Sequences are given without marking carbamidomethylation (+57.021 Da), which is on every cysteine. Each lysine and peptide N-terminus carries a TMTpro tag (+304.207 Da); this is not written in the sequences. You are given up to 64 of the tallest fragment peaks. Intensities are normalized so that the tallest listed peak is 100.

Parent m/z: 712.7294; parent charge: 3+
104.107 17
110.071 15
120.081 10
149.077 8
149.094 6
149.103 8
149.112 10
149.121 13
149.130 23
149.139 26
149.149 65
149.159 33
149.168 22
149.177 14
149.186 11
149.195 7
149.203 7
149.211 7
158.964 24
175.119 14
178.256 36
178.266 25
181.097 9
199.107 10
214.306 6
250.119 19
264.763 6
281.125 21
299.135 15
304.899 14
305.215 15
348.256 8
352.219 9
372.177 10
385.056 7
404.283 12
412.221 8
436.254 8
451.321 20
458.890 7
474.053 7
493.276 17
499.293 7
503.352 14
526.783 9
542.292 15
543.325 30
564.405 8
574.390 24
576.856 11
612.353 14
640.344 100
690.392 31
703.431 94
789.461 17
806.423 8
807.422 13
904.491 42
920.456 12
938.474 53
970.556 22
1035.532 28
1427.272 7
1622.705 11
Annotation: Imm-F at 120.08 | y1 at 175.12 | whole tag at 305.22 | b1 at 404.28 | b2 at 503.35 | y5 at 543.33 | b3 at 574.39 | y6 at 690.39 | b4 at 703.43 | y7 at 789.46 | y8 at 904.49 | b7-H2O at 970.56 | y9 at 1035.53
Peptide call: VVAEPTSLMDVFPTVAR
Estimated confidence: 99%
Mods: only the fixed ones | Elemental formula: C90[13C]7H159N21[15N]2O28S | Calculated monoisotopic mass: 2135.1621 Da | Bonds covered: 10 of 16 | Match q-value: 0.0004 | From protein: Steryl-sulfatase (Sts, P50427) | Location: 401-417 | Observed mass: 2135.166 Da

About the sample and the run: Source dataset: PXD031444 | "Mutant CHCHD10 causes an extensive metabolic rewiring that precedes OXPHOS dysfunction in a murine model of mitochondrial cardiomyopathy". The sample comes from Mus musculus. Proteins were subjected to digestion with trypsin. Fragmentation was carried out by HCD, with Orbitrap Fusion Lumos as the instrument.